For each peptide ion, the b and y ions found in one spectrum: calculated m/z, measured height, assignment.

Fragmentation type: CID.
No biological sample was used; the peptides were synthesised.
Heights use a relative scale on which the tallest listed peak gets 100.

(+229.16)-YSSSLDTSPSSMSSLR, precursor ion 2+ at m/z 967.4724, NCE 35
1052.504 100 y10
882.441 98 b6
864.424 19 y8
1070.520 16 b8
1167.573 15 b9
1541.711 15 y15
951.456 14 y9
767.414 12 b5
654.330 11 b4
393.234 9 b1
584.269 7 y11 2+
684.327 7 y13 2+
1454.679 7 y14
567.298 6 b3
593.308 6 y5
983.488 6 b7
1759.826 6 b15
480.266 5 b2
1367.647 5 y13
462.267 4 y4
1254.605 4 b10
1280.615 4 y12
1341.637 4 b11
1559.710 4 b13
526.756 2 y10 2+
680.340 2 y6
1472.678 2 b12
727.843 1 y14 2+
771.359 1 y15 2+
1646.742 1 b14

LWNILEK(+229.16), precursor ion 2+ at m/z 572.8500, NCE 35
618.402 100 y3
505.318 79 y2
376.276 43 y1
527.298 43 b4
640.382 33 b5
845.529 33 y5
414.214 25 b3
769.424 19 b6
731.486 16 y4
300.171 14 b2
516.308 5 y6 2+
423.268 4 y5 2+

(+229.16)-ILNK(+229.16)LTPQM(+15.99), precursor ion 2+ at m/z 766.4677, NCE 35
571.389 100 b6 2+
1141.771 98 b6
683.945 91 b8 2+
391.165 37 y3
1040.723 24 b5
520.865 23 b5 2+
343.254 11 b1
464.323 11 b4 2+
927.639 11 b4
456.338 9 b2
1189.681 8 y8
492.212 7 y4
1076.597 7 y7
619.915 6 b7 2+
570.381 5 b3
962.554 3 y6
294.112 2 y2
1238.824 2 b7
1366.882 2 b8
481.781 1 y6 2+
605.296 1 y5

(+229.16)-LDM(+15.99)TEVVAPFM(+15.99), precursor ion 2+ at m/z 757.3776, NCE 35
1104.581 100 b8
410.174 65 y3
1033.544 32 b7
481.212 25 y4
934.475 8 b6
580.280 5 y5
313.122 4 y2
835.407 4 b5
679.348 3 y6
1348.702 2 b10
343.254 1 b1
706.364 1 b4

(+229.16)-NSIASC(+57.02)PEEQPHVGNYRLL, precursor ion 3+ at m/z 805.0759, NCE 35
1068.595 100 y9
735.415 78 y6
862.429 68 b6
534.801 62 y9 2+
834.483 54 y7
790.372 51 b12 2+
776.399 45 y13 2+
1345.625 40 b10
839.906 29 b13 2+
615.366 25 b4
702.398 19 b5
1088.524 19 b8
544.329 18 b3
486.275 17 y8 2+
971.542 17 y8
1217.567 17 b9
663.352 13 y11 2+
868.417 11 b14 2+
1196.653 11 y10
1006.970 10 b16 2+
678.393 8 y5
935.449 8 y16 2+
925.439 7 b15 2+
1035.507 7 y18 2+
431.245 6 b2
564.350 6 y4
856.415 6 y14 2+
991.991 6 y17 2+
401.287 5 y3
598.830 5 y10 2+
344.213 3 b1
899.931 3 y15 2+
959.482 3 b7
1085.021 3 b17 2+
1325.696 3 y11
1454.739 3 y12
1551.791 3 y13
417.745 2 y7 2+
368.211 1 y6 2+

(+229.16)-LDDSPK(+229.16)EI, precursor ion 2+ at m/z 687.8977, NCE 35
573.308 100 b3
802.487 90 y5
622.350 43 b7 2+
458.281 35 b2
917.514 31 y6
660.340 17 b4
557.829 16 b6 2+
715.455 15 y4
1032.541 15 y7
343.254 9 b1
459.261 6 y6 2+
618.402 3 y3
401.747 2 y5 2+
516.774 1 y7 2+
757.393 1 b5

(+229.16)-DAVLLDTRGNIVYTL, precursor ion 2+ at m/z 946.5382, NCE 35
880.991 100 b14 2+
830.467 38 b13 2+
856.498 30 b6
1036.579 30 y9
748.935 20 b12 2+
515.303 16 b3
699.401 16 b11 2+
628.387 11 b4
774.443 11 y14 2+
1377.774 10 y12
345.197 9 b1
1264.690 8 y11
416.234 7 b2
642.859 7 b10 2+
741.471 7 b5
557.327 6 b8 2+
1151.605 5 y10
1547.879 5 y14
779.430 4 y7
1397.795 3 b11
1476.842 3 y13
1496.863 3 b12
585.838 2 b9 2+
689.390 2 y12 2+
738.925 2 y13 2+
957.545 2 b7
1113.646 2 b8
1170.668 2 b9
632.848 1 y11 2+
935.531 1 y8
1284.711 1 b10
1659.927 1 b13